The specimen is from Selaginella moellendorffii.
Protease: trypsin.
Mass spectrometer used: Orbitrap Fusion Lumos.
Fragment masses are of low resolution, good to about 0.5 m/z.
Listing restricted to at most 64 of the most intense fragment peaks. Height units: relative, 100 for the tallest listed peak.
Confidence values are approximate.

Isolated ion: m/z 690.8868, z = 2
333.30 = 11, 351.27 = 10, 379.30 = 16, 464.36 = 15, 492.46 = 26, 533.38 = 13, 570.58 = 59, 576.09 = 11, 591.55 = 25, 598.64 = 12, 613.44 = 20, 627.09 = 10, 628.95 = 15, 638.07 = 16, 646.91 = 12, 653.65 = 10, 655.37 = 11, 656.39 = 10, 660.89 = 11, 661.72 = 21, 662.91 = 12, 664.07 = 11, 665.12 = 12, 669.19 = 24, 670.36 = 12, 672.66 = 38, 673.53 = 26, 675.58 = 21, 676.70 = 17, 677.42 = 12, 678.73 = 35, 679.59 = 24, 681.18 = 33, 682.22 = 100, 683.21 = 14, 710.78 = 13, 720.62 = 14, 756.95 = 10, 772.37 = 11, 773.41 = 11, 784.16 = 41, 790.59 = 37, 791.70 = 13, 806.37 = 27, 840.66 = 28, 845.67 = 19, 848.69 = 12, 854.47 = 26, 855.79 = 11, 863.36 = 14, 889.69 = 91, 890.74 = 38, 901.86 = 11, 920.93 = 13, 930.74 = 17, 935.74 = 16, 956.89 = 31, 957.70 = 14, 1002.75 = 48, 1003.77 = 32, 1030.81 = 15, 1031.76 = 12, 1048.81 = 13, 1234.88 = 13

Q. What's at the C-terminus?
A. Lysine (K)

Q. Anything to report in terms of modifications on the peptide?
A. Modifications to report: none.

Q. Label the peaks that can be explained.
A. 333.30 y2, 533.38 y4, 790.59 y6, 889.69 y7, 1002.75 y8, 570.58 y9^2+, 627.09 y10^2+, 379.30 b4, 492.46 b5, 591.55 b6, 720.62 b7, 848.69 b8, 935.74 b9, 1048.81 b10, 1030.81 b10-18, 1234.88 b11 or y10-18, 682.22 precursor-18^2+, 791.70 y6 M+1, 890.74 y7 M+1, 1003.77 y8 M+1

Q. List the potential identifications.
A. AGLHIVEQSLWK
Confidence: confident
Could also be: -

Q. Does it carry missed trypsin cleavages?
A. Missed sites: 0.